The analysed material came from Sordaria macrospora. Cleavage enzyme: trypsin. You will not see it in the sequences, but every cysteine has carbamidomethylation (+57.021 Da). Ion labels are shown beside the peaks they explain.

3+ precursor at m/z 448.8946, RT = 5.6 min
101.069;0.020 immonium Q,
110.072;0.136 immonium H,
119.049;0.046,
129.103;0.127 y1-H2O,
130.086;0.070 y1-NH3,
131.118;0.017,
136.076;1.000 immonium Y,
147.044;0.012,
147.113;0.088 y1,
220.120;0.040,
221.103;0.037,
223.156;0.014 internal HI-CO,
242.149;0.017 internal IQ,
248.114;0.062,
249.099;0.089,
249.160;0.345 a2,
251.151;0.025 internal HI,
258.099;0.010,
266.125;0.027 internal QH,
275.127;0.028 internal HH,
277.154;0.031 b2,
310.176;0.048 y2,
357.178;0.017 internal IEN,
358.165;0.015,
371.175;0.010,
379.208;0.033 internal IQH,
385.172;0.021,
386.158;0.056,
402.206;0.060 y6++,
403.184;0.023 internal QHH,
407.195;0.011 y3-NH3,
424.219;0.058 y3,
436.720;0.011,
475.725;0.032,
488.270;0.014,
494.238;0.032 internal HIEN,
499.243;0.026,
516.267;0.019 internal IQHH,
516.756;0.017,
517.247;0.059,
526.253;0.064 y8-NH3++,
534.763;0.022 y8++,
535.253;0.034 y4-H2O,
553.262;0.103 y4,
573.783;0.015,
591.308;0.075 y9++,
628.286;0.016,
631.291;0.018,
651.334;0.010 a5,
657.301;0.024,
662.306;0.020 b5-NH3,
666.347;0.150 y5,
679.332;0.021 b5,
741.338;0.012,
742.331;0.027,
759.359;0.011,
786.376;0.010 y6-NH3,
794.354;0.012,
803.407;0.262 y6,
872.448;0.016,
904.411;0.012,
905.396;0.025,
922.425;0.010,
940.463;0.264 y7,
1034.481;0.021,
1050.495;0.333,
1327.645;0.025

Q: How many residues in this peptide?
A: It contains 10 residues.

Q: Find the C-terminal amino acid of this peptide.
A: Lysine [K].

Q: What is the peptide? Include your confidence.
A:
#1 YIQHHIENYK, 99%

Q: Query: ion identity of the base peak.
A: Peak m/z 136.076 -> immonium Y: the immonium ion of tyrosine.

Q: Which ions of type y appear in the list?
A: y1, y2, y3, y4, y5, y6, y7, y8 and y9.

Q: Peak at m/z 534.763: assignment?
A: That peak, m/z 534.763, is y8++: the last 8 residues (QHHIENYK), charge 2+.

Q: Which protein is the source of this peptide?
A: ribose-phosphate diphosphokinase (SMACR_03966, A0A8S8ZYG5), residues 305 to 314.